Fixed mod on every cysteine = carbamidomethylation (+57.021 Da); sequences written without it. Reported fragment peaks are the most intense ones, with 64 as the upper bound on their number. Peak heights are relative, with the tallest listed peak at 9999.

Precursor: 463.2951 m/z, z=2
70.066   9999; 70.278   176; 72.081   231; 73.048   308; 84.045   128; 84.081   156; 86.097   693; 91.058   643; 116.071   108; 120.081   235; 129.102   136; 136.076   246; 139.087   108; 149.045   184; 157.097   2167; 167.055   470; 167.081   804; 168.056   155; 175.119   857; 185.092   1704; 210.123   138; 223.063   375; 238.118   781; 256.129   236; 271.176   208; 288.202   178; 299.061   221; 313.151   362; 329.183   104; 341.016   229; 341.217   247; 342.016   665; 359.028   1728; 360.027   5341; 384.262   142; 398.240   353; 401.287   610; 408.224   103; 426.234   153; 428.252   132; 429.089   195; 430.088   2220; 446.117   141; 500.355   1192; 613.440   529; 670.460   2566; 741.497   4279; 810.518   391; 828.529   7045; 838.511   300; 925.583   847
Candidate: PSAGLVILR (high)
Modified residues: none
Chemical formula: C42H76N12O11
Calculated monoisotopic mass: 924.5757 Da
Explained intensity: 71%
Bond coverage: 8 of 8
Observed mass: 924.576 Da
Residues the ladder does not order: none
Marked peaks: 175.119 y1, 288.202 y2, 401.287 y3, 500.355 y4, 613.440 y5, 670.460 y6, 741.497 y7, 828.529 y8, 185.092 b2, 256.129 b3, 313.151 b4, 426.234 b5, 271.176 y2-NH3, 384.262 y3-NH3, 810.518 y8-H2O, 167.081 b2-H2O, 238.118 b3-H2O, 408.224 b5-H2O, 157.097 a2, 398.240 a5, 925.583 p, 329.183 int(SAGL), 341.217 int(AGLV), 70.066 P immonium, 72.081 V immonium, 86.097 L/I immonium

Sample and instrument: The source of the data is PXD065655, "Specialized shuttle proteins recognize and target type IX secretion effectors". The origin of the sample is Flavobacterium johnsoniae. Sample details: strain: CJ1827 (streptomycin-resistant derivative of ATCC 17061); material: cell lysate; medium: Casitone Yeast Extract (CYE); extract: anti-GFP co-immunoprecipitation after DSSO cross-linking. The protein sample was treated with trypsin for digestion. Acquisition was done on Q Exactive Plus. Processing: isotope clusters collapsed and converted to charge 1; other peaks left as measured.